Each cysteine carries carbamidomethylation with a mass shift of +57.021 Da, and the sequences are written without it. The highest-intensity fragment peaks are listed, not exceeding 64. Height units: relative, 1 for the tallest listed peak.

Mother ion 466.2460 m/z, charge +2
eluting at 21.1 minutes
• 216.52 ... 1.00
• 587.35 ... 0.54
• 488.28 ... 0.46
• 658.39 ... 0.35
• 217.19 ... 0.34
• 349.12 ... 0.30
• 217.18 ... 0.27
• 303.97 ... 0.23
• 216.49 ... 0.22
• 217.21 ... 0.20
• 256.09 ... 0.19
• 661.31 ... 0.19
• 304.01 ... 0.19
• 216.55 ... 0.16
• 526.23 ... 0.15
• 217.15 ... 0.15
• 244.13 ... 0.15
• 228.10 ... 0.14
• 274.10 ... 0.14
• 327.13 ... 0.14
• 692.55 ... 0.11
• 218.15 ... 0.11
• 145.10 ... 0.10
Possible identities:
* DGTAVGNVAK | 90%
Modifications: none; Elemental formula: C38H66N12O15; Monoisotopic mass: 930.4771 Da; Precursor error: +0.4 ppm; Matched intensity: 33%; Bond coverage: 4 of 9; Source protein: Protocadherin1-alpha-av15-vCP (pcdh2aa15, Q60H65); Location: 43-52; Organism: Danio rerio
Peak annotations: 587.35 y_6, 488.28 y_5, 658.39 y_7, 256.09 b_3-H2O, 274.10 b_3, 327.13 b_4-H2O, 218.15 y_2

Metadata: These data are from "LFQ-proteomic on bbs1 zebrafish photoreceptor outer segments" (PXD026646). Sample origin: Danio rerio. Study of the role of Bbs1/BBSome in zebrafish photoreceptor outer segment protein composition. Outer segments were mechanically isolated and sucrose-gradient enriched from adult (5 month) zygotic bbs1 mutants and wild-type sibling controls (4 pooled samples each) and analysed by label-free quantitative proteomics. Experimental condition: material: photoreceptor outer segments (retina); genotype: bbs1 knockout; time: adult, 5 months; extract: sucrose gradient enriched outer segments. The protein sample was treated with trypsin for digestion. Acquisition: HCD on Q Exactive HF.